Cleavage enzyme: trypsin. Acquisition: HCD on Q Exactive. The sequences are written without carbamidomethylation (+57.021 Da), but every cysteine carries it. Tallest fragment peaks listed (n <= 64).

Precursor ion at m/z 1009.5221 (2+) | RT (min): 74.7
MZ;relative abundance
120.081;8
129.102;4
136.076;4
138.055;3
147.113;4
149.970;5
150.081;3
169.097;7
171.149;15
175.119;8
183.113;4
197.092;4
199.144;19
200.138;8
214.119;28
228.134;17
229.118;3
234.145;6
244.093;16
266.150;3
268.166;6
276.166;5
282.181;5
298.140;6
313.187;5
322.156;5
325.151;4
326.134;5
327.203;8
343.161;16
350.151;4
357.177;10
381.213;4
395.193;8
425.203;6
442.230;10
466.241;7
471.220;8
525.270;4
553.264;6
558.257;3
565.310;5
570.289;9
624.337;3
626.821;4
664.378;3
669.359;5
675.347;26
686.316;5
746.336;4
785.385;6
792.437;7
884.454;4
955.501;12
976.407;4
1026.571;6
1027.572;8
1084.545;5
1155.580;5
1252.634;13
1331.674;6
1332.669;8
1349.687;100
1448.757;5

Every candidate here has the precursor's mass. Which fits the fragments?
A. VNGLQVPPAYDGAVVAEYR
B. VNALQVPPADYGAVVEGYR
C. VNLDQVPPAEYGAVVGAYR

C. Matched fragment ions of the b and y series: 2 for A, 2 for B and 18 for C.

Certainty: 99%
Interpreted peaks: 136.076 -> immonium Y, 169.097 -> internal PA, 171.149 -> internal VV-CO, 175.119 -> y(1), 197.092 -> b(2)-NH3, 199.144 -> internal VV, 200.138 -> internal NL-CO, 214.119 -> b(2), 228.134 -> internal NL, 229.118 -> internal LD, 244.093 -> internal DQ, 266.150 -> internal PPA, 298.140 -> internal PAE, 327.203 -> b(3), 343.161 -> internal NLD, 357.177 -> internal LDQ, 395.193 -> internal PPAE, 425.203 -> b(4)-NH3, 442.230 -> b(4), 466.241 -> y(4), 471.220 -> internal NLDQ, 553.264 -> b(5)-NH3, 558.257 -> internal PPAEY, 565.310 -> y(5), 570.289 -> b(5), 626.821 -> y(12) 2+, 664.378 -> y(6), 669.359 -> b(6), 675.347 -> y(13) 2+, 792.437 -> y(8), 955.501 -> y(9), 1084.545 -> y(10), 1155.580 -> y(11), 1252.634 -> y(12), 1331.674 -> y(13)-H2O, 1332.669 -> y(13)-NH3, 1349.687 -> y(13), 1448.757 -> y(14)